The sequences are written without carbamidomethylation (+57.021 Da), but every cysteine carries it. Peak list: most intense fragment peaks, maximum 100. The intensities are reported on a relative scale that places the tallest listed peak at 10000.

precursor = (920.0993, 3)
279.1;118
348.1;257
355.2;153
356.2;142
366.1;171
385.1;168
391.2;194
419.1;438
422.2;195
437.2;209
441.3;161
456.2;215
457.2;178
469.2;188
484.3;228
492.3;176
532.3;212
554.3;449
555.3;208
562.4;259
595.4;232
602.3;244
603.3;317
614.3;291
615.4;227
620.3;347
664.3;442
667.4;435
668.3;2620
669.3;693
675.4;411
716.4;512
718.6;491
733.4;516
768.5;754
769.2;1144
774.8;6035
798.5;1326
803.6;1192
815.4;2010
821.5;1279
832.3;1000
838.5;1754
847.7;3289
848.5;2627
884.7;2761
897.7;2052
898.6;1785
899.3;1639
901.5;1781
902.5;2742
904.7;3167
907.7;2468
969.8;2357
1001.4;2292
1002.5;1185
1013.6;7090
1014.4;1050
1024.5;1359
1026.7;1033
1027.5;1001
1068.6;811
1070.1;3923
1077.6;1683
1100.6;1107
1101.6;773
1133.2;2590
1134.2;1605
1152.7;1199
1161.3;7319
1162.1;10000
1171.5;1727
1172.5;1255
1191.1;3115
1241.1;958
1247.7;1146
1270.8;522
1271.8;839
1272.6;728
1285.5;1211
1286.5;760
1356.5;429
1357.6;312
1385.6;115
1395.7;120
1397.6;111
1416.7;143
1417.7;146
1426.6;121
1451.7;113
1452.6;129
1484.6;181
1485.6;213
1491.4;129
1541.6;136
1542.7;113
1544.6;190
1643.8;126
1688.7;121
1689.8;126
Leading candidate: TYINQLSMNSPEMSECDILHTLR[+6.0201]
Chance of being right: 0.99
Formula: C109[13C]6H186N32O40S3; Bond coverage: 10 of 22; Protein: E3 ubiquitin-protein ligase UBR4 (UBR4, Q5T4S7); Residues: 1018-1040; Observed mass: 2757.276 Da; Residues the ladder does not order: T1-Y2, N4-Q5, P11-C16, D17-L19, H20-R23
Peak identities: 437.2 -> y7(2+); 532.3 -> y4; 602.3 -> b5-H2O; 620.3 -> b5; 716.4 -> b6-NH3; 733.4 -> b6; 832.3 -> y21(3+); 838.5 -> y14-H2O(2+); 847.7 -> y14(2+); 904.7 -> y15(2+); 969.8 -> y16(2+); 1013.6 -> y17(2+); 1070.1 -> y18(2+); 1152.7 -> b10; 1191.1 -> y20(2+); 1247.7 -> y21(2+)

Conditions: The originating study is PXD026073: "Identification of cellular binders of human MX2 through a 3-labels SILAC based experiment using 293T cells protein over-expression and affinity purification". Taxonomy: Homo sapiens. Sample details: strain: 293T; material: cell lysate; extract: streptavidin affinity purification. Proteins were cut into peptides with trypsin. Spectra were acquired on LTQ Orbitrap Velos. Fragment masses are of low resolution, good to about 0.5 m/z.